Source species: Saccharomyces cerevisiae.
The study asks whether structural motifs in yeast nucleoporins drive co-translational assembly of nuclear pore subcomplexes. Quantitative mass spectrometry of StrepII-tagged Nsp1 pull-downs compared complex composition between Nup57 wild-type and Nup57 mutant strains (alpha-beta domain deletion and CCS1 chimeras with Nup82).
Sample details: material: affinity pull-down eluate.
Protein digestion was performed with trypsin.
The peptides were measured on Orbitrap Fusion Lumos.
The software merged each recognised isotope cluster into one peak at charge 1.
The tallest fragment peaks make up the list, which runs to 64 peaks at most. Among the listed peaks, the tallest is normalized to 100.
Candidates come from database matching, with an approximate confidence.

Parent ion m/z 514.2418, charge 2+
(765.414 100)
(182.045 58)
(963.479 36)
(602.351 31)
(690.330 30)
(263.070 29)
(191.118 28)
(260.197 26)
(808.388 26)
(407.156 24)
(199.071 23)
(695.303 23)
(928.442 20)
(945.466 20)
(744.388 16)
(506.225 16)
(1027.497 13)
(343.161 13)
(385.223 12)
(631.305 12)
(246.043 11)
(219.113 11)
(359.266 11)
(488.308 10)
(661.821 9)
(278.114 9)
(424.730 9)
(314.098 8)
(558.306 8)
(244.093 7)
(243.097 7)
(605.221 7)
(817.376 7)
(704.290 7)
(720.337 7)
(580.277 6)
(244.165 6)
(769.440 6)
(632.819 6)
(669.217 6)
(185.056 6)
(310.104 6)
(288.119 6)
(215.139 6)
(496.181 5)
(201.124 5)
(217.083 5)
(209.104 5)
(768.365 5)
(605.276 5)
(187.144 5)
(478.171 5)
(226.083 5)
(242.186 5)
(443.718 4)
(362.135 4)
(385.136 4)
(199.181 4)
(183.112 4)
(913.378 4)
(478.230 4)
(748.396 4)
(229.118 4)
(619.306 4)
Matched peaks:
* 765.414 = y6
* 602.351 = y5
* 263.070 = b2
* 260.197 = y2
* 407.156 = int. YNE
* 199.071 = b2-64
* 506.225 = int. YNEV
* 343.161 = int. NEV
* 359.266 = y3
* 488.308 = y4
* 605.221 = b5-64
* 817.376 = b7-64
* 704.290 = b6-64
* 669.217 = b5
* 242.186 = y2-18
* 362.135 = b3-64
Possible identities:
#1 DM[Oxidation]YNEVLK (99%)
Mods: oxidation on M2; Matched intensity: 38%; Source protein: Acetyl-CoA carboxylase, mitochondrial (HFA1, P32874); Residues: 2008-2015; Precursor neutral mass: 1026.469 Da